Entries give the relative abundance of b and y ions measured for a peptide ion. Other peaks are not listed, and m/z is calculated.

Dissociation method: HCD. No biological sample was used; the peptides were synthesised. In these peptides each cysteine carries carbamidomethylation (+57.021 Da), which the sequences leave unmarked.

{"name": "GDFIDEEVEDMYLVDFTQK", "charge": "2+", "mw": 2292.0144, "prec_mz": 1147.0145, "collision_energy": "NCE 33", "ions": [[147.113,20,"y1"],[275.171,31,"y2"],[320.124,88,"b3"],[376.219,51,"y3"],[523.287,50,"y4"],[638.314,100,"y5"],[737.383,51,"y6"],[850.467,46,"y7"],[1013.530,30,"y8"],[1144.571,14,"y9"],[1259.598,26,"y10"],[1388.640,12,"y11"],[1487.709,19,"y12"]]}

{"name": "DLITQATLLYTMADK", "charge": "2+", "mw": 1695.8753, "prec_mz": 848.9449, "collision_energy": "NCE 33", "ions": [[147.113,10,"y1"],[229.118,100,"b2"],[262.140,12,"y2"],[333.177,24,"y3"],[342.202,25,"b3"],[443.250,19,"b4"],[464.217,31,"y4"],[565.265,45,"y5"],[571.309,2,"b5"],[642.346,7,"b6"],[678.347,2,"y12^2"],[728.328,59,"y6"],[743.393,3,"b7"],[791.431,4,"y14^2"],[841.412,48,"y7"],[856.477,2,"b8"],[954.496,25,"y8"],[1055.544,59,"y9"],[1126.581,72,"y10"],[1254.640,24,"y11"],[1355.688,51,"y12"],[1468.772,5,"y13"]]}

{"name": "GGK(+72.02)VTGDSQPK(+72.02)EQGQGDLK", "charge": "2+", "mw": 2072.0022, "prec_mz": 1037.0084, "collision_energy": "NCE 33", "ions": [[147.113,7,"y1"],[260.197,15,"y2"],[315.166,100,"b3"],[414.235,19,"b4"],[432.245,8,"y4"],[600.299,9,"b11^2"],[617.325,33,"y6"],[874.427,19,"y8"],[1171.595,99,"y10"],[1386.686,17,"y12"],[1558.734,17,"y14"],[1659.782,27,"y15"]]}